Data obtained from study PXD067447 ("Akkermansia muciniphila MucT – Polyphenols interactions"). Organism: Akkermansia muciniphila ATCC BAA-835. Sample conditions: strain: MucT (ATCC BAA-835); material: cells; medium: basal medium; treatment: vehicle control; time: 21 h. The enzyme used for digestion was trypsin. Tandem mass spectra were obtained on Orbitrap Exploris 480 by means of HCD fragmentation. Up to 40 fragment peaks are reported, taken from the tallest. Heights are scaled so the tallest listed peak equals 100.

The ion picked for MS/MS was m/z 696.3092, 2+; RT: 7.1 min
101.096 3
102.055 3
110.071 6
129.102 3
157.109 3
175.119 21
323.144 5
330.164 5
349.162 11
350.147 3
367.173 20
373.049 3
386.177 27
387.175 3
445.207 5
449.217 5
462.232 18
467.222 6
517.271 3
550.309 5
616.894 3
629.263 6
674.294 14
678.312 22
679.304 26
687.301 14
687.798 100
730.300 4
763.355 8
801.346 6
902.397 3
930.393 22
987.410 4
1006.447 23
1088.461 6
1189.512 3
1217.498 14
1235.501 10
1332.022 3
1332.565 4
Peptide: RNDNETAEGTER, probability 99%
Elemental formula: C52H86N20O25
Mass error: -2.5 ppm
Bond coverage: 9 of 11
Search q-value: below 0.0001
Source protein: Lipoyl synthase (lipA, B2UR33)
Neutral mass: 1390.604 Da
Peak labels:
- p-NH3++, 687.798
- b3, 386.177
- y9, 1006.447
- b8, 930.393
- y1, 175.119
- y4, 462.232
- p-H2O++, 687.301
- b11, 1217.498
- y11, 1235.501
- y7, 763.355
- b5, 629.263
- b7, 801.346
- b10, 1088.461
- y6-NH3++, 323.144
- y4-NH3, 445.207
- b9, 987.410
- b6, 730.300
- a11, 1189.512
- a8, 902.397
- y1-H2O, 157.109
- immonium E, 102.055